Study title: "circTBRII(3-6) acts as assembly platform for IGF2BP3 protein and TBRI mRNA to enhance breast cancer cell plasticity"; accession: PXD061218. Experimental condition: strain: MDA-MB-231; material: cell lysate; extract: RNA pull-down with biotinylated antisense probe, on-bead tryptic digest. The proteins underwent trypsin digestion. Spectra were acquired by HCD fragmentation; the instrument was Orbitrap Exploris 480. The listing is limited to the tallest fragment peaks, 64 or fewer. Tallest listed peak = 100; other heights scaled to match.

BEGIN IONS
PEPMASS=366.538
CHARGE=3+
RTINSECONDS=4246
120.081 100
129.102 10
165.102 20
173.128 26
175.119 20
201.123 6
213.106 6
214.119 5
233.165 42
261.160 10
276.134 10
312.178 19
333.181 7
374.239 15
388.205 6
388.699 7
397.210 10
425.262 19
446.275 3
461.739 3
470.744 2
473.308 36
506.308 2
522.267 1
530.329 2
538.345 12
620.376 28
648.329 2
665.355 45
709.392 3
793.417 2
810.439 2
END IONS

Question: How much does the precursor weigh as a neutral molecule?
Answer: 1096.592 Da, where the mass equals 3 times (m/z − 1.00728).

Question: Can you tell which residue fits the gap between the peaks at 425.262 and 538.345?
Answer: Delta = 113.083; match: leucine or isoleucine (L/I) (residue mass 113.084).

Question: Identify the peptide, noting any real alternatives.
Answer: FQHFLLHR - 99%

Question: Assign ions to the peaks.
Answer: 120.081 imm F; 175.119 y1; 261.160 y4-NH3++; 276.134 b2; 312.178 y2; 425.262 y3; 538.345 y4